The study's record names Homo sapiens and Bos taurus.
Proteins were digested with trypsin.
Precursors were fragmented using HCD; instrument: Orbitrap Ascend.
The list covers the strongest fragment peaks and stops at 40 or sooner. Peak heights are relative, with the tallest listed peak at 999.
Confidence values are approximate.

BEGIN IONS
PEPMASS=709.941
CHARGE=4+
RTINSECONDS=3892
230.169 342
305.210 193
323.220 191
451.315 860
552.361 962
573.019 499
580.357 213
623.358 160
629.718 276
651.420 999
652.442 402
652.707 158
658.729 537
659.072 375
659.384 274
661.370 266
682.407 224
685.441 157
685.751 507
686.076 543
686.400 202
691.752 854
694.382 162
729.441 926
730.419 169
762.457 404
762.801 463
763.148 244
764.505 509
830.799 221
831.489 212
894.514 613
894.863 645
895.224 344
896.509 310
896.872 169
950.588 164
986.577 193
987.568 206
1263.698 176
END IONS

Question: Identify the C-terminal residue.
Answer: Lysine, symbol K.

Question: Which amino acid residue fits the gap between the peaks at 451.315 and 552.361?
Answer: The spacing of 101.046 matches threonine (T), whose residue mass is 101.048.

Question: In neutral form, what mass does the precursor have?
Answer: Take the m/z, subtract 1.00728, multiply what remains by 4, and you get 2835.735 Da.

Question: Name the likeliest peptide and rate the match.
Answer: (tmtpro)-AFK(tmtpro)DK(tmtpro)VDVASVIVTK(tmtpro) [high, 99%]

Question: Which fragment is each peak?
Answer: 305.210 -> tag ion, 451.315 -> y1, 552.361 -> y2, 573.019 -> b7^3, 629.718 -> b9^3, 651.420 -> y3, 658.729 -> b10^3, 659.384 -> y10-NH3^2, 691.752 -> b11^3, 729.441 -> b12^3, 762.457 -> b13^3, 764.505 -> y4, 987.568 -> b10^2

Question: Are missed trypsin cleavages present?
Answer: The sequence shows 2: after K3 and K5.

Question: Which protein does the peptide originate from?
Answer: Signal recognition particle subunit SRP54 (SRP54, P61011, Homo sapiens), residues 235 to 249 (other genes whose proteins hold it: 1).

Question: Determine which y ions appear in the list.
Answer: y1, y2, y3 and y4.

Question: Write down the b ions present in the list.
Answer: b7, b9, b10, b11, b12 and b13.